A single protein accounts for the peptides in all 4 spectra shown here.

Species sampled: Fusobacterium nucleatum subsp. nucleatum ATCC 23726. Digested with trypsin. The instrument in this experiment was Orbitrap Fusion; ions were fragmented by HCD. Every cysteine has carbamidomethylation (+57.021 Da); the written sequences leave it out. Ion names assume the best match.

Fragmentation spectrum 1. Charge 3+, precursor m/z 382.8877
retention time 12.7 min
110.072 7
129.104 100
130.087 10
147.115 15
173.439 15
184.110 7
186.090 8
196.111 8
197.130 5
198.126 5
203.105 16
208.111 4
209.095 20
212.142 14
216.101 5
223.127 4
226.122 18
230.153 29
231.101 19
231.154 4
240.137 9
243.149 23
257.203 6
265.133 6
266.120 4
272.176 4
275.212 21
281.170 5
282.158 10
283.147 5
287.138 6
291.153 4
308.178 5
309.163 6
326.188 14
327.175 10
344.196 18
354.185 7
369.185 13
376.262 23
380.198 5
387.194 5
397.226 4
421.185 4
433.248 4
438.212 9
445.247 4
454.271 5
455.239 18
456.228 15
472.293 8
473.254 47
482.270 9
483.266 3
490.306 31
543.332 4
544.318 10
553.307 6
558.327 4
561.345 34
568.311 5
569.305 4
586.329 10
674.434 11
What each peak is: 147.12 [y1] | 275.21 [y2] | 376.26 [y3] | 490.31 [y4] | 561.35 [y5] | 674.43 [y6] | 243.15 [b2] | 344.20 [b3] | 586.33 [b5] | 129.10 [y1-18] | 130.09 [y1-17] | 257.20 [y2-18] | 472.29 [y4-18] | 543.33 [y5-18] | 544.32 [y5-17] | 226.12 [b2-17] | 326.19 [b3-18] | 327.18 [b3-17] | 568.31 [b5-18] | 569.31 [b5-17] | 287.14 [internal ANT]
Peptide matches:
* NKTEIANTKK	very strong

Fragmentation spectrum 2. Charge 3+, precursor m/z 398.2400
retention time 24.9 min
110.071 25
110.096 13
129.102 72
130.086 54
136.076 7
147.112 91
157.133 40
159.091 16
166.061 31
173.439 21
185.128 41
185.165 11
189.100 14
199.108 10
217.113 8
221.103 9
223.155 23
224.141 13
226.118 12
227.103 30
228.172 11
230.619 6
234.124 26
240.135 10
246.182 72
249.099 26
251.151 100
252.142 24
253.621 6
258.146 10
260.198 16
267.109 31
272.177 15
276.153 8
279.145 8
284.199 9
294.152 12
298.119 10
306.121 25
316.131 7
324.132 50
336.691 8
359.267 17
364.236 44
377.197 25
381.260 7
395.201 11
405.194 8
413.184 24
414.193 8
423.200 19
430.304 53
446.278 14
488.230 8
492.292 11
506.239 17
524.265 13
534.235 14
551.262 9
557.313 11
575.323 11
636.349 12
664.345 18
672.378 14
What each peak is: 147.11 [y1] | 246.18 [y2] | 359.27 [y3] | 430.30 [y4] | 251.15 [b2] | 364.24 [b3] | 492.29 [b4] | 664.35 [b6] | 129.10 [y1-18] | 130.09 [y1-17] | 228.17 [y2-18] | 223.16 [a2] | 636.35 [a6] | 284.20 [internal VAI] | 110.07 [immonium H]
Peptide matches:
* IHIQDGVAIVK	very strong

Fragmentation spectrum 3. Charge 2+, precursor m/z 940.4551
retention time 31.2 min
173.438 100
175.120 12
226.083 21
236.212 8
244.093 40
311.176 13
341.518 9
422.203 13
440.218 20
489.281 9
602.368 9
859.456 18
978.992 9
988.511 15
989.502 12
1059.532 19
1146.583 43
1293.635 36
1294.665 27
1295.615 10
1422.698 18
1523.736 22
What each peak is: 175.12 [y1] | 489.28 [y4] | 602.37 [y5] | 859.46 [y7] | 988.51 [y8] | 1059.53 [y9] | 1146.58 [y10] | 1293.64 [y11] | 1422.70 [y12] | 1523.74 [y13] | 244.09 [b2] | 226.08 [b2-18] | 440.22 [b4-18]
Peptide matches:
* ENITEFSAEQEINSLR	very strong

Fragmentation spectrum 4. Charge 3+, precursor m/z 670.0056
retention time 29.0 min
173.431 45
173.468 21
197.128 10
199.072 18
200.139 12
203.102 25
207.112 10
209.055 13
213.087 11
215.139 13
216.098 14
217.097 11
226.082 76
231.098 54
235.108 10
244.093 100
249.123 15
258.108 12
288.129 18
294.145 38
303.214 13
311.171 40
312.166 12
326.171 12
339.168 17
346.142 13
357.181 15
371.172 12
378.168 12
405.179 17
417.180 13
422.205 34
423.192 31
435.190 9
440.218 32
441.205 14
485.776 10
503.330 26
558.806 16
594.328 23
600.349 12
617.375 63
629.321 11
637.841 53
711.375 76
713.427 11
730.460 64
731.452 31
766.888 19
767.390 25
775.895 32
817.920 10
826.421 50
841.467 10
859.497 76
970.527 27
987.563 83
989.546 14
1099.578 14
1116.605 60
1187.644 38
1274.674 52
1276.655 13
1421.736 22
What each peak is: 303.21 [y2] | 503.33 [y4] | 617.38 [y5] | 730.46 [y6] | 859.50 [y7] | 987.56 [y8] | 1116.61 [y9] | 558.81 [y9^2] | 1187.64 [y10] | 594.33 [y10^2] | 1274.67 [y11] | 637.84 [y11^2] | 1421.74 [y12] | 711.38 [y12^2] | 775.90 [y13^2] | 826.42 [y14^2] | 244.09 [b2] | 357.18 [b3] | 200.14 [y3-17^2] | 600.35 [y5-17] | 713.43 [y6-17] | 970.53 [y8-17] | 485.78 [y8-17^2] | 1099.58 [y9-17] | 629.32 [y11-17^2] | 766.89 [y13-18^2] | 767.39 [y13-17^2] | 226.08 [b2-18] | 339.17 [b3-18] | 440.22 [b4-18] | 441.21 [b4-17] | 216.10 [a2] | 197.13 [internal IT-18] | 203.10 [internal TE-28] | 207.11 [internal FS-28] | 213.09 [internal TE-18] | 215.14 [internal IT] | 217.10 [internal FS-18] | 231.10 [internal TE] | 235.11 [internal FS] | 258.11 [internal EQ] | 378.17 [internal TEF] | 435.19 [internal EFSA]
Peptide matches:
* ENITEFSAEQEINSLRK	very strong

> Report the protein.
Creatinase (HMPREF0397_1178, D5RD93).

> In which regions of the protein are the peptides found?
NKTEIANTKK (297-306), IHIQDGVAIVK (307-317), ENITEFSAEQEINSLR (329-344), ENITEFSAEQEINSLRK (329-345).

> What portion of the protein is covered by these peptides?
They cover 38 of 584 residues (7%).